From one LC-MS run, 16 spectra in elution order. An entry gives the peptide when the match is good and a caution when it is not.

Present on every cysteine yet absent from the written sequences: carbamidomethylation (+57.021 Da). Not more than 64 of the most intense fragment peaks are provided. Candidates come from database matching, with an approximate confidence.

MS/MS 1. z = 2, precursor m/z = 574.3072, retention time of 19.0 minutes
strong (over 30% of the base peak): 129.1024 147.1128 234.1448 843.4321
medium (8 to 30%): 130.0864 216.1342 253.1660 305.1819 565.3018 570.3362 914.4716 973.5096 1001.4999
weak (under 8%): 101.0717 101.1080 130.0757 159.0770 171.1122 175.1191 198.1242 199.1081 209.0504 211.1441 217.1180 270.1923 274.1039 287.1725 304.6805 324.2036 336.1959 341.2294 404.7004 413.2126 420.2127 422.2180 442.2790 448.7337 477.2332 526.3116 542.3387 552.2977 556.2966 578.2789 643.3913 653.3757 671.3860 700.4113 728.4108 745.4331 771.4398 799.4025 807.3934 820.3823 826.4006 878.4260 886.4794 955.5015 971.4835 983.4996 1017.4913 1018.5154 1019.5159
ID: IRATQTGDASK
Match probability: 99%
Peak assignments:
101.0717 → imm(Q)
101.1080 → imm(K)
129.1024 → y1-H2O
130.0864 → y1-NH3
147.1128 → y1
159.0770 → int(TG)
216.1342 → y2-H2O
217.1180 → y2-NH3
234.1448 → y2
253.1660 → b2-NH3
270.1923 → b2
274.1039 → int(TGD)
287.1725 → y3-H2O
305.1819 → y3
324.2036 → b3-NH3
336.1959 → b6 2+
341.2294 → b3
413.2126 → b8-H2O 2+
420.2127 → y4
422.2180 → b8 2+
442.2790 → b4
448.7337 → b9-H2O 2+
477.2332 → y5
542.3387 → a5
565.3018 → precursor-H2O 2+
570.3362 → b5
578.2789 → y6
643.3913 → a6
653.3757 → b6-H2O
671.3860 → b6
700.4113 → a7
728.4108 → b7
807.3934 → y8
826.4006 → b8-NH3
843.4321 → b8
878.4260 → y9
886.4794 → a9
914.4716 → b9
973.5096 → a10
983.4996 → b10-H2O
1001.4999 → b10
1017.4913 → y10-NH3

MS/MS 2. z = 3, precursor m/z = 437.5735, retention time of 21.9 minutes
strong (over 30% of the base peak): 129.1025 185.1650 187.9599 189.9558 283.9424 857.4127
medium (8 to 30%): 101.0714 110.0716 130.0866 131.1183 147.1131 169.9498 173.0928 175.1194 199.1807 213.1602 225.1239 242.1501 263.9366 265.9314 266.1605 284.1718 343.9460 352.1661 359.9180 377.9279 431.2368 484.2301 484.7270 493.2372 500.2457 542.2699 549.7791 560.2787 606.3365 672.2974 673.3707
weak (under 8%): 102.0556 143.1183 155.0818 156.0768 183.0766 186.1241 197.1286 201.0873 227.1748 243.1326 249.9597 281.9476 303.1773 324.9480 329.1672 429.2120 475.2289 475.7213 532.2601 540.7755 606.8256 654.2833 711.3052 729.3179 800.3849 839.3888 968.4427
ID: VLLQGKGDSEHK
Match probability: 99%
Peak assignments:
101.0714 → imm(Q)
102.0556 → imm(E)
110.0716 → imm(H)
129.1025 → y1-H2O
130.0866 → y1-NH3
147.1131 → y1
185.1650 → a2
213.1602 → b2
266.1605 → y2-H2O
284.1718 → y2
429.2120 → y8 2+
484.2301 → y9-H2O 2+
484.7270 → y9-NH3 2+
493.2372 → y9 2+
500.2457 → y4
540.7755 → y10-H2O 2+
549.7791 → y10 2+
654.2833 → y6-H2O
672.2974 → y6
800.3849 → y7
839.3888 → y8-H2O
857.4127 → y8
968.4427 → y9-NH3

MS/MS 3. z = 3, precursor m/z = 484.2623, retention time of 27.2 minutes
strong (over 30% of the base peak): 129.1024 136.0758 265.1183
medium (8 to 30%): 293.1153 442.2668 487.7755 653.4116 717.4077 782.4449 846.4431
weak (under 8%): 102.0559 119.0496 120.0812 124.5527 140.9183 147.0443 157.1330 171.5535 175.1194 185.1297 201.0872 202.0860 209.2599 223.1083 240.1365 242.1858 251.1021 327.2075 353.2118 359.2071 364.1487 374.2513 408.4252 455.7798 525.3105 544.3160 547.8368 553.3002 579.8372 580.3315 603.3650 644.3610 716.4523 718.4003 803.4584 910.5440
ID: YEALKEPM(ox)VARK
Match probability: 99%
Peak assignments:
102.0559 → imm(E)
129.1024 → y1-H2O
136.0758 → imm(Y)
157.1330 → int(AL-CO)
185.1297 → int(AL)
201.0872 → int(EA)
242.1858 → int(LK)
265.1183 → a2
293.1153 → b2
327.2075 → y6-CH4SO 2+
359.2071 → y6 2+
364.1487 → b3
374.2513 → y3
442.2668 → int(EALK)
455.7798 → y8-CH4SO 2+
487.7755 → y8 2+
544.3160 → y9 2+
547.8368 → y10-CH4SO 2+
579.8372 → y10 2+
644.3610 → y11 2+
653.4116 → y6-CH4SO
717.4077 → y6
846.4431 → y7
910.5440 → y8-CH4SO

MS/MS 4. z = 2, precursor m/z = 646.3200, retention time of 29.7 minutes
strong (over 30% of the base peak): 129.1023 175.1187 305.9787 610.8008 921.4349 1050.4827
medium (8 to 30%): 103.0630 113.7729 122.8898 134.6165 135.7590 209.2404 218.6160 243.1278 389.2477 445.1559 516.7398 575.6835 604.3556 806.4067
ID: AGLEDECKTLR
Match probability: 99%
Peak assignments:
175.1187 → y1
389.2477 → y3
516.7398 → y8-H2O 2+
610.8008 → y10 2+
806.4067 → y6
921.4349 → y7
1050.4827 → y8

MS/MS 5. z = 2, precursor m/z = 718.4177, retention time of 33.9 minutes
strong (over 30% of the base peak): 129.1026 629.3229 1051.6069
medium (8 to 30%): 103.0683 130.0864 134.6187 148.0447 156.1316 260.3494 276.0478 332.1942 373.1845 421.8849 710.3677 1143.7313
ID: KANAPLVIPAEGQK
Match probability: 60%
Peak assignments:
129.1026 → y1-H2O
130.0864 → y1-NH3
332.1942 → y3
629.3229 → y6
1051.6069 → y10

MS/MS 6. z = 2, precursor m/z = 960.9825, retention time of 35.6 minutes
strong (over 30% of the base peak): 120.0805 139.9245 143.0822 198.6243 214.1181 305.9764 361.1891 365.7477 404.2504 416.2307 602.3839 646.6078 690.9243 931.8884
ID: AAAFEEQENETVVVKEK
Match probability: 90%
Peak assignments:
120.0805 → imm(F)
143.0822 → b2
214.1181 → b3
361.1891 → b4
404.2504 → y3
602.3839 → y5

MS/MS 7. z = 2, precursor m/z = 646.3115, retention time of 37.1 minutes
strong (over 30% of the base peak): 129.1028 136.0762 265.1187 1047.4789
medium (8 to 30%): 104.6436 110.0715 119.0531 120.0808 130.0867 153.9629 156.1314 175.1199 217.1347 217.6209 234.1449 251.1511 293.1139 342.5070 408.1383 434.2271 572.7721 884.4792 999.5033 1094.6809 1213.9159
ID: YEDLSHLAESK
Match probability: 90%
Peak assignments:
110.0715 → imm(H)
129.1028 → y1-H2O
130.0867 → y1-NH3
136.0762 → imm(Y)
234.1449 → y2
251.1511 → int(HL)
265.1187 → a2
293.1139 → b2
408.1383 → b3
434.2271 → y4
884.4792 → y8
999.5033 → y9

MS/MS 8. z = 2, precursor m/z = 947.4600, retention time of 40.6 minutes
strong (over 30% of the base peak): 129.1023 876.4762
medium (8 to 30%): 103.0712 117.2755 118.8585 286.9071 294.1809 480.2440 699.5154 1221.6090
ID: GKTQEETEDPSVIGEFK
Match probability: 90%
Peak assignments:
129.1023 → y1-H2O
294.1809 → y2
480.2440 → y4
876.4762 → y8
1221.6090 → y11

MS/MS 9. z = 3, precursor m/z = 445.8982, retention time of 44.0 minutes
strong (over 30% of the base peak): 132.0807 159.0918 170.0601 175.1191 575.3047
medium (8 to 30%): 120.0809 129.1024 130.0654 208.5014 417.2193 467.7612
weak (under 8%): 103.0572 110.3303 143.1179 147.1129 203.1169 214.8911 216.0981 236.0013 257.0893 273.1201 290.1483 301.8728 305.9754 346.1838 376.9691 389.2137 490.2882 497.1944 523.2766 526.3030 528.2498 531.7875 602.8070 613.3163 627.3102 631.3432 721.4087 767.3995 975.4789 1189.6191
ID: WSQFRELVDR
Match probability: 99%
Peak assignments:
120.0809 → imm(F)
159.0918 → imm(W)
175.1191 → y1
216.0981 → int(SQ)
273.1201 → y2-NH3
290.1483 → y2
389.2137 → y3
467.7612 → y7 2+
523.2766 → y8-NH3 2+
531.7875 → y8 2+
575.3047 → y9 2+
631.3432 → y5

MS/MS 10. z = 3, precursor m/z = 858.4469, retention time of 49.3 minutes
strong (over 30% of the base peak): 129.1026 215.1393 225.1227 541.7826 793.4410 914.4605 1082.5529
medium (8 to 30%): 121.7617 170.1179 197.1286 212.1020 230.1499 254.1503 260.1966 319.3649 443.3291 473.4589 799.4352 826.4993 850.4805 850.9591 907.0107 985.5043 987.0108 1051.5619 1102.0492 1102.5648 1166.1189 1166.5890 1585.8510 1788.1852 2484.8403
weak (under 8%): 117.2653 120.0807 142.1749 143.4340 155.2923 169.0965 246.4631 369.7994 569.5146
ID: ELGATECINPQDYKKPIQEVLK
Match probability: 90%
Peak assignments:
129.1026 → y1-H2O
215.1393 → a2
225.1227 → b2-H2O
260.1966 → y2
793.4410 → y13 2+
826.4993 → y7
850.4805 → y14 2+
907.0107 → y15 2+
987.0108 → y16 2+
1051.5619 → y17 2+
1166.1189 → y20 2+

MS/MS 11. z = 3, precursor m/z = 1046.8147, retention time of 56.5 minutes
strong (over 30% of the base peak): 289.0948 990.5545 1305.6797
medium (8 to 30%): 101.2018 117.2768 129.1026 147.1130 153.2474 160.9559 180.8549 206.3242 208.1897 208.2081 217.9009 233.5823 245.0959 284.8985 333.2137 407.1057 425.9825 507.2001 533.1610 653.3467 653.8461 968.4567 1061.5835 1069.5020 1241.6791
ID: MDCQETPEGYKVMYTPM(ox)APGNYLISVK
Match probability: 60%
Peak assignments:
129.1026 → y1-H2O
147.1130 → y1
245.0959 → int(PM(ox))
289.0948 → int(CQ)
333.2137 → y3
407.1057 → b3
653.3467 → y12 2+
653.8461 → y12 2+ M+1
990.5545 → y9
1061.5835 → y10
1305.6797 → y12

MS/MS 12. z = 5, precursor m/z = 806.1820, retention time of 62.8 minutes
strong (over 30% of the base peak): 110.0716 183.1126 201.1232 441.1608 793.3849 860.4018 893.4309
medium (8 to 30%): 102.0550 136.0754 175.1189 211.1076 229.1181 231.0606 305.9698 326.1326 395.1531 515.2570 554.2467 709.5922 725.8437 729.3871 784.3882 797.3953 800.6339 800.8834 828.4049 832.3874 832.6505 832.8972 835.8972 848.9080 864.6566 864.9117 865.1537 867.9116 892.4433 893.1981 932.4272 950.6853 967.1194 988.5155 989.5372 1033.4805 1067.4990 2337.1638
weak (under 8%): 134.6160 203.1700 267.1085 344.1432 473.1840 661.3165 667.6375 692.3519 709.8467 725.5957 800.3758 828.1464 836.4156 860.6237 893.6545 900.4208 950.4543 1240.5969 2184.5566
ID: EVDDLEQWIAEREVVAGSHELGQDYEHVTM(ox)LQER
Match probability: 90%
Peak assignments:
102.0550 → a1
110.0716 → imm(H)
136.0754 → imm(Y)
175.1189 → y1
201.1232 → a2
211.1076 → b2-H2O
229.1181 → b2
231.0606 → int(DD)
267.1085 → int(HE)
326.1326 → b3-H2O
344.1432 → b3
441.1608 → b4-H2O
473.1840 → int(DDLE)
515.2570 → y8 2+
554.2467 → b5-H2O
661.3165 → y10 2+
667.6375 → y16 3+
692.3519 → y5
729.3871 → y6-CH4SO
793.3849 → y6
867.9116 → y14 2+
892.4433 → y7
900.4208 → y23 3+
932.4272 → y15 2+
967.1194 → y25 3+

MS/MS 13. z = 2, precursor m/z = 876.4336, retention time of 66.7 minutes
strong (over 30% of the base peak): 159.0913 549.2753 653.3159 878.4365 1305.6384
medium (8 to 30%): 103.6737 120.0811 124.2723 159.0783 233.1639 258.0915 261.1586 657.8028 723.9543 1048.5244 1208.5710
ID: IFWPCGLTIDYPNR
Match probability: 90%
Peak assignments:
120.0811 → imm(F)
159.0913 → imm(W)
233.1639 → a2
258.0915 → int(PC)
261.1586 → b2
549.2753 → y4
653.3159 → y11 2+
878.4365 → y7
1048.5244 → y9
1208.5710 → y10
1305.6384 → y11

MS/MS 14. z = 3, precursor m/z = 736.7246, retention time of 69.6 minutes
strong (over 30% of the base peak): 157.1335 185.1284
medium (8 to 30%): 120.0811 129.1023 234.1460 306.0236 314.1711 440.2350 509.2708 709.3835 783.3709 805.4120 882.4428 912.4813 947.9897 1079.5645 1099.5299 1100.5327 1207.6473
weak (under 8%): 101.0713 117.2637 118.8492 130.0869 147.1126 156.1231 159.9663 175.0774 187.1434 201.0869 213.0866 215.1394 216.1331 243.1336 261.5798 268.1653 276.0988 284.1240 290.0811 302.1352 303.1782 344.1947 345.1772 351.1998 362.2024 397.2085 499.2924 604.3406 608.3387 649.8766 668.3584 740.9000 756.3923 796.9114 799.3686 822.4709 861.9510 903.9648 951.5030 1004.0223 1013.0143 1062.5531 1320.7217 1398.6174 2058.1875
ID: ALEATIECIKQELTVFQSK
Match probability: 99%
Peak assignments:
101.0713 → imm(Q)
120.0811 → imm(F)
129.1023 → y1-H2O
130.0869 → y1-NH3
147.1126 → y1
157.1335 → a2
185.1284 → b2
187.1434 → int(TI-CO)
201.0869 → int(EA)
215.1394 → int(TI)
216.1331 → y2-H2O
234.1460 → y2
243.1336 → int(LE)
284.1240 → int(EAT-H2O)
290.0811 → int(EC)
302.1352 → int(EAT)
314.1711 → b3
344.1947 → y3-H2O
345.1772 → y3-NH3
362.2024 → y3
509.2708 → y4
604.3406 → y10 2+
608.3387 → y5
709.3835 → y6
740.9000 → y12 2+
796.9114 → y13-NH3 2+
805.4120 → y13 2+
822.4709 → y7
861.9510 → y14 2+
903.9648 → y15-NH3 2+
912.4813 → y15 2+
947.9897 → y16 2+
951.5030 → y8
1004.0223 → y17-NH3 2+
1062.5531 → y9-NH3
1079.5645 → y9
1207.6473 → y10
Apparently also in the isolation window: TRLQQELDDLLVDLDHQR (3+, m/z 736.39): y2 303.1782, y3 440.2350, y6 783.3709, y7 882.4428, b9 1099.5299

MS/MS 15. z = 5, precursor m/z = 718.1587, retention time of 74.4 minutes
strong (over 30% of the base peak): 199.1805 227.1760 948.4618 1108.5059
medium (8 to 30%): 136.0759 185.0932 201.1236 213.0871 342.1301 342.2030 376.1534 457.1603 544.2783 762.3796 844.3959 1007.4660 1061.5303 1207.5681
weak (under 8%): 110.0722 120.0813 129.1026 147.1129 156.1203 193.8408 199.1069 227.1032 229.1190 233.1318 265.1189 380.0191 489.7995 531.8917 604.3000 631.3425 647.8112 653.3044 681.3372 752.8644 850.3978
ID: LLDPEDISVDHPDEKSIITYVVTYYHYFSK
Match probability: 90%
Peak assignments:
110.0722 → imm(H)
120.0813 → imm(F)
129.1026 → y1-H2O
136.0759 → imm(Y)
147.1129 → y1
185.0932 → int(DP-CO)
199.1069 → int(PE-CO)
199.1805 → a2
201.1236 → int(IS)
213.0871 → int(DP)
227.1032 → int(PE)
227.1760 → b2
229.1190 → int(LD)
265.1189 → int(TY)
342.1301 → int(DPE)
342.2030 → b3
457.1603 → int(DPED)
544.2783 → y4
604.3000 → y9 2+
681.3372 → y5
844.3959 → y6
1007.4660 → y7
1108.5059 → y8

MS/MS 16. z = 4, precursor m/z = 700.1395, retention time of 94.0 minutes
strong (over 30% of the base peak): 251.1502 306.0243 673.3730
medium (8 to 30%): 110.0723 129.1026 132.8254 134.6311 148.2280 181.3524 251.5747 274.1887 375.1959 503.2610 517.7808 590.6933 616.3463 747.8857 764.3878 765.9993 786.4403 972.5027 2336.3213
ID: HLLGVEDLLQKHTLVEADIGIQAER
Match probability: 90%
Peak assignments:
110.0723 → imm(H)
251.1502 → b2
375.1959 → y3
503.2610 → y4
616.3463 → y5
673.3730 → y6
764.3878 → b7
786.4403 → y7
972.5027 → y9

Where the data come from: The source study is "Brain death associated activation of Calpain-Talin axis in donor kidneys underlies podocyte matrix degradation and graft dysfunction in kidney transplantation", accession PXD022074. organism=Homo sapiens. The sample: run type: fraction series; material: kidney cortex biopsy, pooled; fraction: gel slice 04. The protein sample was treated with trypsin for digestion. Analysis was carried out on Q Exactive HF.